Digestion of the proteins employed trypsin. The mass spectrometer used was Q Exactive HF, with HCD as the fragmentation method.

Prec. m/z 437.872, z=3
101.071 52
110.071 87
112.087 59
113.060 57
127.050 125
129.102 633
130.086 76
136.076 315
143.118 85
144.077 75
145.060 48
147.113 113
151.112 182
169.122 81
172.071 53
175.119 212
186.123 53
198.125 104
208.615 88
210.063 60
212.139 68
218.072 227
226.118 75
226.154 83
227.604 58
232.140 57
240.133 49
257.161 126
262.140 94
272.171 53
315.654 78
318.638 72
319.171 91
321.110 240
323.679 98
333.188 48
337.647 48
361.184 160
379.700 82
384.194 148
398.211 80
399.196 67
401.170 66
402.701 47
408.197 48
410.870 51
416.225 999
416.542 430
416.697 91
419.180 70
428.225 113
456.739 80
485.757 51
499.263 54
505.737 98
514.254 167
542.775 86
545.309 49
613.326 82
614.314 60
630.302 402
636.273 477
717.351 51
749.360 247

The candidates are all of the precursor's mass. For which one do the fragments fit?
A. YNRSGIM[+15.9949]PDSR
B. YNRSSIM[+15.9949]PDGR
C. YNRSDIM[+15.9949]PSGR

The answer is YNRSDIM[+15.9949]PSGR, option C.

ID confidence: strong
Peak labels: y1 = 175.119, y2 = 232.140, y3 = 319.171, y4 = 416.225, y4++ = 208.615, b5 = 636.273, b5++ = 318.638, b6 = 749.360, y4-H2O = 398.211, y4-NH3 = 399.196, y5-CH4SO = 499.263, precursor-CH4SO+++ = 416.542, R-NH3 immonium = 112.087, Y immonium = 136.076